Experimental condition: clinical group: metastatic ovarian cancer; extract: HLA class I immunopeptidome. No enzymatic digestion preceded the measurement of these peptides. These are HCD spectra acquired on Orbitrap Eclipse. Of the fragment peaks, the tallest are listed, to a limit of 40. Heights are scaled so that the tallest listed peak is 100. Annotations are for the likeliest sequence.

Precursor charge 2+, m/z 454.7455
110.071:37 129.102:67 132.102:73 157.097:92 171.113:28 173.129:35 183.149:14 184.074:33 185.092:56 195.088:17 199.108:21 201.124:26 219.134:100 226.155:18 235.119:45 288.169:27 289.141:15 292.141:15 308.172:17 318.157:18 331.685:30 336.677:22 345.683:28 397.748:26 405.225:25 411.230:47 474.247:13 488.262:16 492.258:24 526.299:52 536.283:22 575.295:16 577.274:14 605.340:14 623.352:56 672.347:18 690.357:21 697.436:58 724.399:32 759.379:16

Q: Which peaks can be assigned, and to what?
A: 110.071: imm. H | 132.102: y1 | 157.097: a2 | 171.113: int. GL | 185.092: b2 | 195.088: int. HG | 199.108: int. PT | 201.124: y2-H2O | 219.134: y2 | 235.119: int. PH | 289.141: b6++ | 292.141: int. PHG | 308.172: int. HGL | 336.677: b7-H2O++ | 345.683: b7++ | 405.225: int. PHGL | 411.230: y8++ | 492.258: int. PHGLS | 526.299: y5 | 577.274: b6 | 605.340: y6-H2O | 623.352: y6 | 672.347: b7-H2O | 690.357: b7 | 724.399: y7 | 759.379: b8-H2O

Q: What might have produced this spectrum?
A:
  SPTPHGLSL | firm

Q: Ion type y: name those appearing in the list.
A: y1, y2, y5, y6, y7 and y8.

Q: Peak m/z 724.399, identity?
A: m/z 724.399: y7, the last 7 residues (TPHGLSL), charge 1+.

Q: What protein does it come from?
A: Coagulation factor VIII (F8, P00451), residues 816 to 824.

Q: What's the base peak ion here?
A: mz=219.134; ion=y2; description=the last 2 residues (SL), charge 1+